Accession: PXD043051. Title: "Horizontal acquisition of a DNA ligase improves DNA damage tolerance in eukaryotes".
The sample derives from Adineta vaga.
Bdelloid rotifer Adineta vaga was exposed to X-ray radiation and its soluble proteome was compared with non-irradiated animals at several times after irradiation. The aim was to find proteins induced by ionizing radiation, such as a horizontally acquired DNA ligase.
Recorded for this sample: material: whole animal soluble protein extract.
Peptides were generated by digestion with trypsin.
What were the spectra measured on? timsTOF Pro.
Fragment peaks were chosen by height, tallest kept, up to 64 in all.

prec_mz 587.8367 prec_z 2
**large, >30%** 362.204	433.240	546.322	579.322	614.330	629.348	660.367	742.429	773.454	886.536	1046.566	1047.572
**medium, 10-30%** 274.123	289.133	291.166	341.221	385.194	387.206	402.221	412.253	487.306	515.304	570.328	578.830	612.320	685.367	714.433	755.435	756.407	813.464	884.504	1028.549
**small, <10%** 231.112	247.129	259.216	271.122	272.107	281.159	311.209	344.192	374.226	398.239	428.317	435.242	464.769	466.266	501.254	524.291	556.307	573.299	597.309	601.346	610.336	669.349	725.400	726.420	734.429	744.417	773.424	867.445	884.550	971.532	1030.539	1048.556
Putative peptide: KC[Carbamidomethyl]ILNIAASGK
Assignment confidence: weak
Also possible: KC[Carbamidomethyl]LLNIAASGK [weak]
Fragment ions (first sequence): 271.122 (b2-H2O), 272.107 (b2-NH3), 274.123 (int C[Carbamidomethyl]I), 289.133 (b2), 291.166 (y3), 341.221 (int ILN), 344.192 (y4-H2O), 362.204 (y4), 374.226 (a3), 385.194 (b3-NH3), 387.206 (int C[Carbamidomethyl]IL), 402.221 (b3), 412.253 (int LNIA), 433.240 (y5), 487.306 (a4), 515.304 (b4), 546.322 (y6), 578.830 (parent-H2O++), 579.322 (parent-NH3++), 601.346 (a5), 612.320 (b5-NH3), 629.348 (b5), 660.367 (y7), 714.433 (a6), 725.400 (b6-NH3), 742.429 (b6), 755.435 (y8-H2O), 773.454 (y8), 813.464 (b7), 884.504 (b8), 886.536 (y9), 971.532 (b9), 1028.549 (b10), 1046.566 (y10), 1047.572 (y10 M+1)